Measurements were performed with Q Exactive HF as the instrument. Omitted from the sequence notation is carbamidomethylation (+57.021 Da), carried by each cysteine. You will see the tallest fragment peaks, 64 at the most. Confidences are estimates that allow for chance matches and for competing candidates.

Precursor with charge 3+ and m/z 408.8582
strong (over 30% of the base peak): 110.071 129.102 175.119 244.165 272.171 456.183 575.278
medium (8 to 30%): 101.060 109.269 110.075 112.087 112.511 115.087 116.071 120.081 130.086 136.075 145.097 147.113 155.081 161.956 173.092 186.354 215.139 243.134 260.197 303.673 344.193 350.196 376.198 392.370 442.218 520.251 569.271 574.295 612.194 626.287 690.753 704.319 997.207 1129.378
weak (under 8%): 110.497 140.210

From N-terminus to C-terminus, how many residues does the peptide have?
10 residues.

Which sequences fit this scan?
RDS[Phospho]DLGKEPK (high, 99%)

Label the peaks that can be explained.
112.087,imm R-NH3
129.102,y1-H2O
130.086,y1-NH3
147.113,y1
244.165,y2
376.198,precursor-H3PO4+++
442.218,b8-H3PO4++
456.183,b4-H3PO4
569.271,b5-H3PO4
626.287,b6-H3PO4

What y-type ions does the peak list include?
y1 and y2.

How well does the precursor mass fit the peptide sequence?
Calculated m/z 408.8589 implies an error of -1.6 ppm.

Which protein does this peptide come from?
Leiomodin-1 (LMOD1, P29536), residues 117 to 126.